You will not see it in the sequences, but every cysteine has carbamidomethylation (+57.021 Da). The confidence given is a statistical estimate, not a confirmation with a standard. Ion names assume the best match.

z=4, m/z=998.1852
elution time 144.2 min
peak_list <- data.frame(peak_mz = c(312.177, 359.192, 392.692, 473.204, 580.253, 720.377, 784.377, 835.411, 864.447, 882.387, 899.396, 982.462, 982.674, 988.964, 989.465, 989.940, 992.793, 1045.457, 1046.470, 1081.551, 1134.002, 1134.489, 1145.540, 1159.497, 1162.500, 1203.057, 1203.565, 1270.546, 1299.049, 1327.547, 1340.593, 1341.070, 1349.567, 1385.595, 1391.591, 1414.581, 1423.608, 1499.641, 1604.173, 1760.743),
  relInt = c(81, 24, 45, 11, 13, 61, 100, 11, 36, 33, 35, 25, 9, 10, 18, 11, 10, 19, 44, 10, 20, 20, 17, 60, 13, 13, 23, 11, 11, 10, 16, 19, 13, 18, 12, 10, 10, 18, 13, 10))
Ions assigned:
y2 +HR	312.18
y6	784.38
y6^2	392.69
y7 +D	899.40
y8 +F	1046.47
y9 +V	1145.54
b8	882.39
b9 +Y	1045.46
b10 +N	1159.50
b10^2	580.25
b12 +PE	1385.60
b13 +N	1499.64
b19^2	1134.00
b20^2 +G	1162.50
b22^2 +SE	1270.55
b23^2 +G	1299.05
b24^2 +T	1349.57
y6-64	720.38
b24-17^2	1341.07
b25-17^2	1414.58
internal DPM(ox)L	473.20
Proposed sequence: DERPTGPEYNPENPYHQNQGSEGTM(ox)VFDPM(ox)LDHR - fairly confident, 90%
Mods: oxidation on M25 and oxidation on M30
Calculated mass: 3988.7017 Da
Share of listed intensity explained: 69%
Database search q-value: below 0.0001
Species: Danio rerio
Precursor neutral mass: 3988.712 Da
Order taken from the database: D1-E8, P11-E12, P14-Q19, S21-E22, P29-D32, H33-R34

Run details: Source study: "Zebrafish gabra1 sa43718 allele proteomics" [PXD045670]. Species sampled: Danio rerio. Recorded for this sample: material: whole brain homogenate. The enzyme used for digestion was trypsin. The data come from Q Exactive.